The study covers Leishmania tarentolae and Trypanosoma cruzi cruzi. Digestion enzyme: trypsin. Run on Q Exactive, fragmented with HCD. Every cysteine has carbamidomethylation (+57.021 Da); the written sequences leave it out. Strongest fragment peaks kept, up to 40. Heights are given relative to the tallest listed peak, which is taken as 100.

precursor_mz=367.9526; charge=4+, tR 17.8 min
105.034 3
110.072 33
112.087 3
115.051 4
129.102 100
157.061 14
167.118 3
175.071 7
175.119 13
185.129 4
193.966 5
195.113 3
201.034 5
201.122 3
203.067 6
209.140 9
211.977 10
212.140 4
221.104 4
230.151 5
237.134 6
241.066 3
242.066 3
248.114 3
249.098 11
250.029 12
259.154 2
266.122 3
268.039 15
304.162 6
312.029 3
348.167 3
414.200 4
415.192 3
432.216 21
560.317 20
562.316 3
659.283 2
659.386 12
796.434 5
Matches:
1) TKSDIQHVKQER	very high
Molecular formula: C61H105N21O21; Explained intensity: 33%; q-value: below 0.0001; Protein: pyruvate dehydrogenase (acetyl-transferring) (LtaPh_1813400, A0A640KF87); Protein positions: 294-305; Species: Leishmania tarentolae; Observed mass: 1467.781 Da; Residues whose order the peaks leave open: T1-K2, S3-D4, I5-H7, K9-Q10
What each peak is: 175.119 (y1) | 304.162 (y2) | 560.317 (y4) | 659.386 (y5) | 230.151 (b2) | 432.216 (b4) | 415.192 (y3-NH3) | 212.140 (b2-H2O) | 414.200 (b4-H2O) | 110.072 (H immonium) | 112.087 (R-NH3 immonium)